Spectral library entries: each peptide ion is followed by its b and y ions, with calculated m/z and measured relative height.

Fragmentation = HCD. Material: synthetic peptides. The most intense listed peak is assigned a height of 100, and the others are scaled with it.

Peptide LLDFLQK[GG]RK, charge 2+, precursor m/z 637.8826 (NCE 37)
147.113:3 (y1) | 227.175:22 (b2) | 303.214:9 (y2) | 337.209:2 (y4²⁺) | 342.202:36 (b3) | 393.751:10 (y5²⁺) |
467.285:37 (y6²⁺) | 489.271:5 (b4) | 524.799:30 (y7²⁺) | 545.352:22 (y3) | 581.341:29 (y8²⁺) | 602.355:1 (b5) |
673.410:52 (y4) | 786.494:45 (y5) | 933.563:47 (y6) | 1048.590:100 (y7) | 1128.652:1 (b8) | 1161.674:12 (y8)

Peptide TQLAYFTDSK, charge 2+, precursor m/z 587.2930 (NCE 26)
147.113:1 (y1) | 230.114:88 (b2) | 234.145:8 (y2) | 343.198:23 (b3) | 349.172:3 (y3) | 414.235:8 (b4) |
450.219:7 (y4) | 536.769:3 (y9²⁺) | 577.298:2 (b5) | 597.288:15 (y5) | 760.351:32 (y6) | 831.388:56 (y7) |
944.472:100 (y8)

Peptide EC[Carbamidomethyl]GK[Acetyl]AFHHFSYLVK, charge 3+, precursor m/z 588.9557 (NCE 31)
147.113:35 (y1) | 246.181:17 (y2) | 290.081:6 (b2) | 359.265:5 (y3) | 447.248:15 (y7²⁺) | 515.777:29 (y8²⁺) |
522.329:2 (y4) | 609.361:11 (y5) | 622.269:4 (b10²⁺) | 624.830:62 (y10²⁺) | 703.801:2 (b11²⁺) | 709.883:17 (y11²⁺) |
738.393:100 (y12²⁺) | 756.429:20 (y6) | 818.409:10 (y13²⁺) | 872.372:4 (b7) | 893.488:28 (y7) | 1030.547:10 (y8) |
1177.615:2 (y9) | 1248.652:3 (y10)

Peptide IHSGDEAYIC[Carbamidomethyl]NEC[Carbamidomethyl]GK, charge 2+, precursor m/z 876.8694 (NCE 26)
147.113:1 (y1) | 204.134:6 (y2) | 251.150:100 (b2) | 338.182:18 (b3) | 364.165:14 (y3) | 395.204:2 (b4) |
493.208:6 (y4) | 510.231:13 (b5) | 607.250:13 (y5) | 639.273:12 (b6) | 710.310:16 (b7) | 767.281:34 (y6) |
820.327:86 (y14²⁺) | 873.374:22 (b8) | 880.365:28 (y7) | 986.458:23 (b9) | 1043.428:23 (y8) | 1114.466:17 (y9) |
1146.488:6 (b10) | 1243.508:12 (y10) | 1358.535:4 (y11) | 1389.574:6 (b12) | 1415.557:16 (y12) | 1502.589:57 (y13)

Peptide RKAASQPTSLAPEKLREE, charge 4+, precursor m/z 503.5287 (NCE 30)
148.060:8 (y1) | 257.658:1 (b5²⁺) | 321.688:10 (b6²⁺) | 337.695:3 (y5²⁺) | 370.214:3 (b7²⁺) | 420.738:2 (b8²⁺) |
427.278:6 (b4) | 433.204:3 (y3) | 450.743:37 (y7²⁺) | 457.249:40 (y12³⁺) | 464.254:6 (b9²⁺) | 486.261:11 (y8²⁺) |
514.310:4 (b5) | 520.796:7 (b10²⁺) | 542.803:4 (y9²⁺) | 546.288:10 (y4) | 556.315:6 (b11²⁺) | 586.320:22 (y10²⁺) |
636.843:20 (y11²⁺) | 642.368:26 (b6) | 674.383:9 (y5) | 685.370:100 (y12²⁺) | 803.426:5 (y6) | 900.479:30 (y7) |
971.516:6 (y8) | 1171.632:2 (y10)

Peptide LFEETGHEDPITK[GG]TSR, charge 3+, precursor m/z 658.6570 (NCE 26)
175.119:3 (y1) | 261.160:22 (b2) | 353.696:8 (y5²⁺) | 363.199:6 (y3) | 390.202:3 (b3) | 458.764:23 (y7²⁺) |
529.725:5 (b9²⁺) | 578.251:7 (b10²⁺) | 605.337:9 (y4) | 649.328:8 (y10²⁺) | 677.839:6 (y11²⁺) | 706.384:33 (y5) |
728.363:10 (y12²⁺) | 792.884:14 (y13²⁺) | 819.468:3 (y6) | 857.406:100 (y14²⁺) | 916.521:13 (y7) | 930.940:44 (y15²⁺) |
1031.548:4 (y8) | 1058.443:18 (b9) | 1155.495:2 (b10) | 1160.591:3 (y9) | 1268.579:2 (b11)

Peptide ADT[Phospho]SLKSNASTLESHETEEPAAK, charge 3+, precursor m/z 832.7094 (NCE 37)
147.113:56 (y1) | 187.071:12 (b2) | 218.150:57 (y2) | 258.145:8 (y5²⁺) | 289.187:14 (y3) | 386.240:100 (y4) |
506.241:15 (y9²⁺) | 515.282:16 (y5) | 549.757:13 (y10²⁺) | 696.296:9 (b6) | 745.373:37 (y7) | 800.378:21 (y15²⁺) |
857.400:9 (y16²⁺) | 874.415:38 (y8) | 900.916:13 (y17²⁺) | 964.963:15 (y18²⁺) | 1011.474:18 (y9) | 1098.506:26 (y10) |
1227.549:14 (y11)

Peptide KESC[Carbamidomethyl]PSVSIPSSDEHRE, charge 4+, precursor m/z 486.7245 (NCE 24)
148.060:4 (y1) | 319.474:7 (y8³⁺) | 345.150:5 (b6²⁺) | 386.179:1 (y10³⁺) | 430.181:2 (y7²⁺) | 438.200:3 (b8²⁺) |
478.707:100 (y8²⁺) | 480.564:4 (y13³⁺) | 505.208:7 (b4) | 535.249:5 (y9²⁺) | 578.765:18 (y10²⁺) | 628.299:6 (y11²⁺) |
689.292:5 (b6) | 772.322:2 (y6) | 788.361:3 (b7) | 859.354:2 (y7) | 875.393:4 (b8) | 956.407:5 (y8)

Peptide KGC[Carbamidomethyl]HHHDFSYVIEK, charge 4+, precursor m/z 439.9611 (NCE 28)
147.113:35 (y1) | 195.123:5 (y3²⁺) | 244.658:11 (y4²⁺) | 276.155:44 (y2) | 291.458:7 (b7³⁺) | 326.189:2 (y5²⁺) |
340.480:3 (b8³⁺) | 369.491:9 (b9³⁺) | 379.169:9 (b6²⁺) | 389.239:100 (y3) | 436.683:46 (b7²⁺) | 483.213:4 (b4) |
488.308:61 (y4) | 510.217:35 (b8²⁺) | 543.581:2 (y13³⁺) | 553.733:99 (b9²⁺) | 620.272:7 (b5) | 635.265:68 (b10²⁺) |
651.371:19 (y5) | 684.799:15 (b11²⁺) | 738.403:8 (y6) | 757.331:3 (b6) | 872.358:1 (b7)

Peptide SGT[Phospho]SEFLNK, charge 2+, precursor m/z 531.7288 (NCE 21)
145.061:49 (b2) | 147.113:30 (y1) | 261.156:82 (y2) | 326.075:45 (b3) | 369.195:3 (y6²⁺) | 374.240:48 (y3) |
413.107:9 (b4) | 488.213:12 (y8²⁺) | 521.308:71 (y4) | 542.149:24 (b5) | 650.351:59 (y5) | 689.218:16 (b6) |
737.383:100 (y6) | 802.302:21 (b7) | 916.345:16 (b8) | 918.397:33 (y7) | 975.418:9 (y8)